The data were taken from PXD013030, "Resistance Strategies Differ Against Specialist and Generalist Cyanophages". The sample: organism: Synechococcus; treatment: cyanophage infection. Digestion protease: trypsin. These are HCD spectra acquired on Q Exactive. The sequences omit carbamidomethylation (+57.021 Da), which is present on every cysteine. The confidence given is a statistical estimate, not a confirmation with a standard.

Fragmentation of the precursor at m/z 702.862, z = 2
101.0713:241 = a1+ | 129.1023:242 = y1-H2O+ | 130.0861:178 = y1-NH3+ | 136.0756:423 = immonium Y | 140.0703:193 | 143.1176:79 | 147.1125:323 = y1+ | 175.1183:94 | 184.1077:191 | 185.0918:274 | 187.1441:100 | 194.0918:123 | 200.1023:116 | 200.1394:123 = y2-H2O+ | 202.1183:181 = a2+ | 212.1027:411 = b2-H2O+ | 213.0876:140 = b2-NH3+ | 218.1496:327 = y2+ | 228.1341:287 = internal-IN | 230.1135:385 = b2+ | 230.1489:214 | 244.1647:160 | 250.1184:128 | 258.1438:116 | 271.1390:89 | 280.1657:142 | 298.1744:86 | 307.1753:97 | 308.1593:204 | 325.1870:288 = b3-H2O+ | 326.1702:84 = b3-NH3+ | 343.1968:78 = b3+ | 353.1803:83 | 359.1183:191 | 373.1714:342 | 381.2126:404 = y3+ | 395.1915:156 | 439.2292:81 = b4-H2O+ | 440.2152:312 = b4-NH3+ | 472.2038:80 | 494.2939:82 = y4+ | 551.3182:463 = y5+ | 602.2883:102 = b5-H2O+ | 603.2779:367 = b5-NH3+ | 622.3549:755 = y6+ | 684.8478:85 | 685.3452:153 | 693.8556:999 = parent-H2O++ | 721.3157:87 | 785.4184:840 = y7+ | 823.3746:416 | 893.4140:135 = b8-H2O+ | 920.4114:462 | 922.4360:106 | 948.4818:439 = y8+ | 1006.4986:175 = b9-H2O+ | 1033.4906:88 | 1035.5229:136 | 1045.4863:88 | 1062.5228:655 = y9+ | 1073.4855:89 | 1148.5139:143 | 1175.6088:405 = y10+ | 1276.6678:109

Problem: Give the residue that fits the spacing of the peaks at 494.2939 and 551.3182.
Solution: The two peaks differ by 57.0243; this matches glycine (G), residue mass 57.0215.

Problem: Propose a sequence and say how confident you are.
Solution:
1. QTINYYAGLYAK (0.99)

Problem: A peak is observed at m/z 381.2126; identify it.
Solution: For m/z 381.2126, the assignment is y3+: the last 3 residues (YAK), charge 1+.

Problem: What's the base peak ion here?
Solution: The signal at m/z 693.8556 is annotated parent-H2O++: the whole peptide after loss of water.

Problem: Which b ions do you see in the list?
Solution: b2 and b3.

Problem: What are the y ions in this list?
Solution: y1, y2, y3, y4, y5, y6, y7, y8, y9 and y10.